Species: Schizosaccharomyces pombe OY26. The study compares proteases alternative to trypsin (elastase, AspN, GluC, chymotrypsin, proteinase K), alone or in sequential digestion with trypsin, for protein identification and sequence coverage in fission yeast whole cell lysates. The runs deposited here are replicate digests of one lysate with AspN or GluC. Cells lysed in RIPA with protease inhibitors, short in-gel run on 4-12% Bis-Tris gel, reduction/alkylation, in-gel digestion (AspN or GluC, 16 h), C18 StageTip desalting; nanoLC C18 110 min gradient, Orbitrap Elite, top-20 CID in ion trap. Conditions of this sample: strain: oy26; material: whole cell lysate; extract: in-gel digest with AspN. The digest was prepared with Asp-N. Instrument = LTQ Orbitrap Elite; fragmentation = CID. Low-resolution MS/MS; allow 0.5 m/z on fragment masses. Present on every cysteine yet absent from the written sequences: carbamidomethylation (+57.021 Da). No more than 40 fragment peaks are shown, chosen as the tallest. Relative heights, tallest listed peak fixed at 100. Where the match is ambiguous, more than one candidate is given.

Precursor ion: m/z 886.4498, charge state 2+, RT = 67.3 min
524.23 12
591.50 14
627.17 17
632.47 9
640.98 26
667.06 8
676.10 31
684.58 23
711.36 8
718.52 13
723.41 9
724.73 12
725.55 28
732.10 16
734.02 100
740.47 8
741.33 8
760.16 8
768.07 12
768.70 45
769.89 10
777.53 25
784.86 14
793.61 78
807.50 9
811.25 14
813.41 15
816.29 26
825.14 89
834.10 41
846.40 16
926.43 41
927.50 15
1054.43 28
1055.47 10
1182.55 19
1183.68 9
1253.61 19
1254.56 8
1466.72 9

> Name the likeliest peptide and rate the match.
DAPGRTSQIQQANVSIS
Confidence: high

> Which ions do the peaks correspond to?
b14^2 at 734.02, y15^2 at 793.61, b9 at 926.43, b16^2 at 834.10, b10 at 1054.43, b15^2 at 777.53, b12 at 1253.61, b11 at 1182.55, y8 at 846.40, b8 at 813.41, b9 13C at 927.50, y7 at 718.52, b10 13C at 1055.47, b11 13C at 1183.68, b14 at 1466.72, b12 13C at 1254.56